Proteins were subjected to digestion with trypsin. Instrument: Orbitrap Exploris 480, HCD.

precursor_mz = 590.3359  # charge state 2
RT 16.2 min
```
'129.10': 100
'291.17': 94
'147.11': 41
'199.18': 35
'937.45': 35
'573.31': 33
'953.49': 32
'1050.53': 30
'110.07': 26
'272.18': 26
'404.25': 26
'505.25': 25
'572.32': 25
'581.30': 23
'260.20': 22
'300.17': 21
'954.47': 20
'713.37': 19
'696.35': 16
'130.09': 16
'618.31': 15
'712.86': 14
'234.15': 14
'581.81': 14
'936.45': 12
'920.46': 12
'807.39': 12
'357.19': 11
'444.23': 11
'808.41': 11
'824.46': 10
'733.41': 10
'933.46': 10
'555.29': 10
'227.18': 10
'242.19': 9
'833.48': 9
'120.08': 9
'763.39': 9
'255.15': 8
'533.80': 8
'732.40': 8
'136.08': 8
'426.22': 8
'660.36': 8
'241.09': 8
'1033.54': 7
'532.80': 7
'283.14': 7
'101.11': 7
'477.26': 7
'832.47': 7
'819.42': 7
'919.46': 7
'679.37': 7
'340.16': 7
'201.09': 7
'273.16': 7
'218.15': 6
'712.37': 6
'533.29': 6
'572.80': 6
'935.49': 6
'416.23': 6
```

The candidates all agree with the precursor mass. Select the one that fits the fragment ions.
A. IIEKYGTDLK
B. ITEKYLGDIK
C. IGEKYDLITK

Answer: A, IIEKYGTDLK.

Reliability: very high, 99%
Fragment assignments: y1-H2O at 129.10; y1 at 147.11; a2 at 199.18; y8 at 953.49; y2 at 260.20; y6 at 696.35; y1-NH3 at 130.09; p-NH3++ at 581.81; y8-NH3 at 936.45; b8 at 920.46; y7 at 824.46; b2 at 227.18; y2-H2O at 242.19; y9++ at 533.80; Imm-Y at 136.08; Imm-K at 101.11; y8++ at 477.26; y6-NH3++ at 340.16; y5 at 533.29; y8-H2O at 935.49